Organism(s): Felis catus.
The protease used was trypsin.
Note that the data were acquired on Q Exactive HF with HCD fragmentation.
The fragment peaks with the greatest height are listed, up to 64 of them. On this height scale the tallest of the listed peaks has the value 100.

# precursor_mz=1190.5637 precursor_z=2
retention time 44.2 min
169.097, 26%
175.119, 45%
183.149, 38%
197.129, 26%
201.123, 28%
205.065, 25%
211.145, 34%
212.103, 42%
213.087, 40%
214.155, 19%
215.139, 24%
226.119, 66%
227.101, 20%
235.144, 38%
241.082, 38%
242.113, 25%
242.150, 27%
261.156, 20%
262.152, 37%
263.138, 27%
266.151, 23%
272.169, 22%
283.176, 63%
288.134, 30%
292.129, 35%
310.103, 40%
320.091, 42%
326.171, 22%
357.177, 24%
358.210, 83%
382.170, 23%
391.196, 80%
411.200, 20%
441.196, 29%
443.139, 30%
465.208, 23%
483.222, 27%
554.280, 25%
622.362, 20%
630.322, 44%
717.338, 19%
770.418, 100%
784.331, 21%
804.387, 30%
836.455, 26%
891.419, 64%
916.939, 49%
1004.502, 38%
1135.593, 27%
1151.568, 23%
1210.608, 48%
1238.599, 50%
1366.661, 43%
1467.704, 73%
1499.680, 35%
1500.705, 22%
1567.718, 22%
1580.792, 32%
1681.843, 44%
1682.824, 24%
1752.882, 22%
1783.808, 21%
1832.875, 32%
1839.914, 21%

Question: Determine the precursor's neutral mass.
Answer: Neutral mass: 2379.113 Da; formula: (m/z − 1.00728) × 2.

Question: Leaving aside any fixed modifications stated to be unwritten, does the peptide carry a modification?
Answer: No, none.

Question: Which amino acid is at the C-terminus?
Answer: Arginine [R].

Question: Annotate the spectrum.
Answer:
y1 175.119
PGS internal 242.113
y2 262.152
DLP internal 326.171
y6 630.322
y8 804.387
y9 891.419
y10 1004.502
y11 1151.568
y12 1238.599
y13 1366.661
y14 1467.704
y15 1580.792
y16 1681.843
y17 1752.882
y18 1839.914

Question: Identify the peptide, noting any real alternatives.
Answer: ADLPGSSATLTQSFISSSPSSPSR
How sure: 0.90